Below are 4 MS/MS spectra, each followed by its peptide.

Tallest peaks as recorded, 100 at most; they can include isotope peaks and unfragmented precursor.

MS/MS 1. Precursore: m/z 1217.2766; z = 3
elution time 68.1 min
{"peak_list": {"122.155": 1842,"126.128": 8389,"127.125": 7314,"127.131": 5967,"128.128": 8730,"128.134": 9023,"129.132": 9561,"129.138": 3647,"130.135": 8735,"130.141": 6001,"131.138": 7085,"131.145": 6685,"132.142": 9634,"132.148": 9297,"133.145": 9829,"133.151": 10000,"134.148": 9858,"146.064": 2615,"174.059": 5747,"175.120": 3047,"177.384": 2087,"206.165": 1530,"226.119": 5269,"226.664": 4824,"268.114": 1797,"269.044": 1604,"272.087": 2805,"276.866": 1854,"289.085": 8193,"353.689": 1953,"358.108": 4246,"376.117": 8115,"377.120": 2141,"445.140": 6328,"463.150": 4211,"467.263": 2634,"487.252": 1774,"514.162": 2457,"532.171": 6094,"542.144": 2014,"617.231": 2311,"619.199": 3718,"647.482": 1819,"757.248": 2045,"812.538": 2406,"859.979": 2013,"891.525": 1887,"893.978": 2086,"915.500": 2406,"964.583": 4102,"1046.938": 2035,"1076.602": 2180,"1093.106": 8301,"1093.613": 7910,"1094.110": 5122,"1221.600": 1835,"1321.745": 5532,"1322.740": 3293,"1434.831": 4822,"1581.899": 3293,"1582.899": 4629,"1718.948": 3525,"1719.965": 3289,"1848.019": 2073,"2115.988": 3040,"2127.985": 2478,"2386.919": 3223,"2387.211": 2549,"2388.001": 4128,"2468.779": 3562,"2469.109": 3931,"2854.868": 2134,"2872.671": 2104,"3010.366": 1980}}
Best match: (+42.01)-MDSSSSSSAAGLGAVDPQLQHFIEVETQK(+304.21)QR (confidence 90%)
Order not fixed by the main ion series: S5-D16, P17-Q20, E24-E26, T27-Q30
Explained peaks: tag reporter at 126.128, tag reporter at 127.125, tag reporter at 127.131, tag reporter at 128.128, tag reporter at 128.134, tag reporter at 129.132, tag reporter at 129.138, tag reporter at 130.135, tag reporter at 130.141, tag reporter at 131.138, tag reporter at 131.145, tag reporter at 132.142, tag reporter at 132.148, tag reporter at 133.145, tag reporter at 133.151, tag reporter at 134.148, a1 at 146.064, b1 at 174.059, y1 at 175.120, int(PQ) at 226.119, b2 at 289.085, b3-H2O at 358.108, b3 at 376.117, b3+i at 377.120, b4-H2O at 445.140, b4 at 463.150, int(PQLQ) at 467.263, b5-H2O at 532.171, b6-H2O at 619.199, y11(2+) at 859.979, y12-NH3(2+) at 915.500, y5 at 964.583, y6-NH3 at 1076.602, y15(2+) at 1093.106, y15(2+)+i at 1093.613, y15(2+)+2i at 1094.110, y8 at 1321.745, y8+i at 1322.740, y9 at 1434.831, y10 at 1581.899, y10+i at 1582.899, y11 at 1718.948, y11+i at 1719.965

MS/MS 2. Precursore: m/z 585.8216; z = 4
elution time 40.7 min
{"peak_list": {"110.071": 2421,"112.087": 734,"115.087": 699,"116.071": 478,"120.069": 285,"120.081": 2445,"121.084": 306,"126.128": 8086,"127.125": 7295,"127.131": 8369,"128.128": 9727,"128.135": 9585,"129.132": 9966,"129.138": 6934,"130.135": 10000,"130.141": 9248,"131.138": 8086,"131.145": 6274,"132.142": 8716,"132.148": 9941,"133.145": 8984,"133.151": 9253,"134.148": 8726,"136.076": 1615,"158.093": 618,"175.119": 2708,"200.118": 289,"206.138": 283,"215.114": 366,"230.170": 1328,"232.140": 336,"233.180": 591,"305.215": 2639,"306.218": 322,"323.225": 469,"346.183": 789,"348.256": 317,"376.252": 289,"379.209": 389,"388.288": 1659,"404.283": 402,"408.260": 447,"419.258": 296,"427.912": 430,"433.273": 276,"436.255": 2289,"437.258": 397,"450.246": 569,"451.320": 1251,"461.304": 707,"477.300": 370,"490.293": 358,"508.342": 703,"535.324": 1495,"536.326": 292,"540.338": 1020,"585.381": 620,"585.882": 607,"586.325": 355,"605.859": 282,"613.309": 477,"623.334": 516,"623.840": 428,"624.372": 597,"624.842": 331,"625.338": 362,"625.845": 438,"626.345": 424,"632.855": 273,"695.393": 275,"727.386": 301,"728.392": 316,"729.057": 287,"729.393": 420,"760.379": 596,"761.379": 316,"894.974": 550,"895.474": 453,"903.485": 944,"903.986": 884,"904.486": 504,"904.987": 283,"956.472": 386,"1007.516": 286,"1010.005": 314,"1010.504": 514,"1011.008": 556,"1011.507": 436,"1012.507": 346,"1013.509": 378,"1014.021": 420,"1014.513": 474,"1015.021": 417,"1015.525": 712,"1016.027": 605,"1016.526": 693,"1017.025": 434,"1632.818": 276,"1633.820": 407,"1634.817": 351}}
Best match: (+304.21)-MVPTSDK(+304.21)GRFYAFGR (confidence 99%)
Order not fixed by the main ion series: P3-R9
Explained peaks: imm(R-NH3) at 112.087, imm(F) at 120.081, imm(F)+i at 121.084, tag reporter at 126.128, tag reporter at 127.125, tag reporter at 127.131, tag reporter at 128.128, tag reporter at 128.135, tag reporter at 129.132, tag reporter at 129.138, tag reporter at 130.135, tag reporter at 130.141, tag reporter at 131.138, tag reporter at 131.145, tag reporter at 132.142, tag reporter at 132.148, tag reporter at 133.145, tag reporter at 133.151, tag reporter at 134.148, imm(Y) at 136.076, y1-NH3 at 158.093, y1 at 175.119, y2-NH3 at 215.114, y2 at 232.140, whole tag at 305.215, whole tag+i at 306.218, y3 at 379.209, a1 at 408.260, b1 at 436.255, b1+i at 437.258, y4 at 450.246, b2 at 535.324, b2+i at 536.326, y5 at 613.309, y6 at 760.379, y6+i at 761.379, y13-NH3(2+) at 894.974, y13-NH3(2+)+i at 895.474, y13(2+) at 903.485, y13(2+)+i at 903.986, y13(2+)+2i at 904.486, y13(2+)+3i at 904.987, y8-NH3 at 956.472

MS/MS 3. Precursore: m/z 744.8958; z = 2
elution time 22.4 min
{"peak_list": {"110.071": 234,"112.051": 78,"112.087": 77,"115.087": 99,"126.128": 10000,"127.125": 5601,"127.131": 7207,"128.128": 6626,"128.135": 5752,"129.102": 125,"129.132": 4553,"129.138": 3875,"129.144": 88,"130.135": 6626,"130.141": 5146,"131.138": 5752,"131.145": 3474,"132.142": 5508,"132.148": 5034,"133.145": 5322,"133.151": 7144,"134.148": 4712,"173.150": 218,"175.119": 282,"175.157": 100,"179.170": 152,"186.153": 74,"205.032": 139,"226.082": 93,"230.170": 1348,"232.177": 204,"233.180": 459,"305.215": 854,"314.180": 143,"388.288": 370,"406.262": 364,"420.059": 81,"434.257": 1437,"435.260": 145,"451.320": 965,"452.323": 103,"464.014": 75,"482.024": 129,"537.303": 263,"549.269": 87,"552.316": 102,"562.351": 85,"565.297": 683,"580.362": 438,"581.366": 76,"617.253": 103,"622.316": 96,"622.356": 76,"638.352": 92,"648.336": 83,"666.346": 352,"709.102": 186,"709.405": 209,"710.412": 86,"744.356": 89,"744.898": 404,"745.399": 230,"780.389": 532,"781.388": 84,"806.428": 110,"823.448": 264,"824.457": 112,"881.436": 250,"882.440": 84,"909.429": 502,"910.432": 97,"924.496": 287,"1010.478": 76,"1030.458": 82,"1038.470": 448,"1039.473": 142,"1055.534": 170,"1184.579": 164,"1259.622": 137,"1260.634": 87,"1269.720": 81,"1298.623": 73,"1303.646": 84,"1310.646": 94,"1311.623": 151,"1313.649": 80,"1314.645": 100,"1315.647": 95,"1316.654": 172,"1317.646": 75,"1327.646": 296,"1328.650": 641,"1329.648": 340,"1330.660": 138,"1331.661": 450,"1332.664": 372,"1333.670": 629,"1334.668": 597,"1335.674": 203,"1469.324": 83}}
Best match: (+304.21)-EMTNEEK(+304.21) (confidence 99%)
Order not fixed by the main ion series: none
Explained peaks: tag reporter at 126.128, tag reporter at 127.125, tag reporter at 127.131, tag reporter at 128.128, tag reporter at 128.135, tag reporter at 129.132, tag reporter at 129.138, tag reporter at 129.144, tag reporter at 130.135, tag reporter at 130.141, tag reporter at 131.138, tag reporter at 131.145, tag reporter at 132.142, tag reporter at 132.148, tag reporter at 133.145, tag reporter at 133.151, tag reporter at 134.148, whole tag at 305.215, a1 at 406.262, b1 at 434.257, b1+i at 435.260, y1 at 451.320, y1+i at 452.323, a2 at 537.303, y2-H2O at 562.351, b2 at 565.297, y2 at 580.362, y2+i at 581.366, a3 at 638.352, b3-H2O at 648.336, b3 at 666.346, y3 at 709.405, y3+i at 710.412, p(2+) at 744.898, p(2+)+i at 745.399, b4 at 780.389, b4+i at 781.388, y4-NH3 at 806.428, y4 at 823.448, y4+i at 824.457, a5 at 881.436, a5+i at 882.440, b5 at 909.429, b5+i at 910.432, y5 at 924.496, a6 at 1010.478, b6 at 1038.470, b6+i at 1039.473, y6 at 1055.534

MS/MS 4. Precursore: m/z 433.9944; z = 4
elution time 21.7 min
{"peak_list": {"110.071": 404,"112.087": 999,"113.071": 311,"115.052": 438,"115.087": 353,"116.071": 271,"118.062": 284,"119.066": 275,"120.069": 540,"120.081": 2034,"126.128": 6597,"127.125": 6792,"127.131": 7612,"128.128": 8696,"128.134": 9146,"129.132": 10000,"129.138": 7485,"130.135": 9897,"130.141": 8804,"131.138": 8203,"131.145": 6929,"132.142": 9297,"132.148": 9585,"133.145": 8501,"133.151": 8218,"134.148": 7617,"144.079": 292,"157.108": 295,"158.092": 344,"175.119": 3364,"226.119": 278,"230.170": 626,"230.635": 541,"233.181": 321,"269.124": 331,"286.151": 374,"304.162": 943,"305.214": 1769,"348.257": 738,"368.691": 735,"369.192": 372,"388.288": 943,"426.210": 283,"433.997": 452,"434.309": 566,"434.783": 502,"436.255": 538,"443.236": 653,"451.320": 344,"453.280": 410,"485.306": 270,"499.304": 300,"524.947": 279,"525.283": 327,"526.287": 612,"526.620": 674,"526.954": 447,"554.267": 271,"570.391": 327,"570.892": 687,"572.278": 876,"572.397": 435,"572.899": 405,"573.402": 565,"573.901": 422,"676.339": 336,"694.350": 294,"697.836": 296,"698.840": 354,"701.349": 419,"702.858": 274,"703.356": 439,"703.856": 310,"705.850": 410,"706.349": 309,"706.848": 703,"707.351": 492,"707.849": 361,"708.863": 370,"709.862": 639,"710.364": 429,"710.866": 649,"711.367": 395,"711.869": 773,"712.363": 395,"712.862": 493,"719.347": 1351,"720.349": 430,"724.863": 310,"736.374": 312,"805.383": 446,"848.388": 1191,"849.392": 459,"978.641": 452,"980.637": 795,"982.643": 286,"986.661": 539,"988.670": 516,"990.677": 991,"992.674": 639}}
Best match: (+304.21)-MK(+304.21)EFERER (confidence 99%)
Order not fixed by the main ion series: K2-E3, F4-E5
Explained peaks: imm(R-NH3) at 112.087, imm(F) at 120.081, tag reporter at 126.128, tag reporter at 127.125, tag reporter at 127.131, tag reporter at 128.128, tag reporter at 128.134, tag reporter at 129.132, tag reporter at 129.138, tag reporter at 130.135, tag reporter at 130.141, tag reporter at 131.138, tag reporter at 131.145, tag reporter at 132.142, tag reporter at 132.148, tag reporter at 133.145, tag reporter at 133.151, tag reporter at 134.148, y1-H2O at 157.108, y1-NH3 at 158.092, y1 at 175.119, y3(2+) at 230.635, y2-H2O at 286.151, y2 at 304.162, whole tag at 305.214, y5(2+) at 368.691, y5(2+)+i at 369.192, p(4+) at 433.997, b1 at 436.255, y3-NH3 at 443.236, b3(2+) at 499.304, y4-NH3 at 572.278, y5-NH3 at 719.347, y5-NH3+i at 720.349, y5 at 736.374, y6-NH3 at 848.388, y6-NH3+i at 849.392

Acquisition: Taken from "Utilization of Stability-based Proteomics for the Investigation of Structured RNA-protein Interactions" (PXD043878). Source species: Homo sapiens. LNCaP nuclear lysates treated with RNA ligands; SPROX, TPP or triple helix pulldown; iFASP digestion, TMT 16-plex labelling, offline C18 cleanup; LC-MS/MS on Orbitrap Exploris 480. Cleavage enzyme: trypsin. MS2 spectra: HCD, acquired on Orbitrap Exploris 480.